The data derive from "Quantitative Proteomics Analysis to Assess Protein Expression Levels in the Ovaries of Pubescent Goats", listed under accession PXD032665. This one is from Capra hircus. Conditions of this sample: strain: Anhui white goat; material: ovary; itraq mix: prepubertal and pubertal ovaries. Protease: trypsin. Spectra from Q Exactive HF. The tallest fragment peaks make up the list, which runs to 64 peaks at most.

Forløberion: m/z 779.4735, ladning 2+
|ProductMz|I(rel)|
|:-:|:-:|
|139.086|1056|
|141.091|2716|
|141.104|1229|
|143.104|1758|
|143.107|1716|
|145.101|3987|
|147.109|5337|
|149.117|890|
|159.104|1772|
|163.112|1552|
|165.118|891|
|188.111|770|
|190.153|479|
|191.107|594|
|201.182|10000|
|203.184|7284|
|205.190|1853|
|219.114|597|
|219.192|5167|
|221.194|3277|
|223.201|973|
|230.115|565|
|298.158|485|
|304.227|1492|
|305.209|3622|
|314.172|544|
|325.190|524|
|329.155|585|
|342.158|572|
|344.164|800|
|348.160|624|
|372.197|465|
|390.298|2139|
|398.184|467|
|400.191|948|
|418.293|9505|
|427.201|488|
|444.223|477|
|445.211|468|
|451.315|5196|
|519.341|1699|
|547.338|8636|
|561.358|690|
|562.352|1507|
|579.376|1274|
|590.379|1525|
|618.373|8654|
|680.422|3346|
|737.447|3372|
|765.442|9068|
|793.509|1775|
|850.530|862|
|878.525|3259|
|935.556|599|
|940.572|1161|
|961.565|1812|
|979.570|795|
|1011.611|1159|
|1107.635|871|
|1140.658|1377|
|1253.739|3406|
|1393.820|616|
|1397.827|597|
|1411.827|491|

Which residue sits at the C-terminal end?
Lysine (K)

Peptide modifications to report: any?
Yes - an iTRAQ 8-plex tag on the N-terminus and an iTRAQ 8-plex tag on K8.

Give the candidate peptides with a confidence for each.
[+304.2054]-LEAFLTQK[+304.2054]
How sure: very high

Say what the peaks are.
y1 +K[+304.2054] = 451.315; y2 +Q = 579.376; y3 +T = 680.422; y4 +L = 793.509; y5 +F = 940.572; y6 +A = 1011.611; y7 +E = 1140.658; b1 +[+304.2054]-L = 418.293; b2 +E = 547.338; b3 +A = 618.373; b4 +F = 765.442; b5 +L = 878.525; b6 +T = 979.570; b7 +Q = 1107.635; y2-NH3 = 562.352; b6-H2O = 961.565; a1 = 390.298; a2 = 519.341; a3 = 590.379; a4 = 737.447; a5 = 850.530; int(AF) = 219.114; int(TQ) = 230.115; tag ion = 305.209

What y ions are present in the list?
y1, y2, y3, y4, y5, y6 and y7.

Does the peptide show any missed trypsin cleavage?
Zero.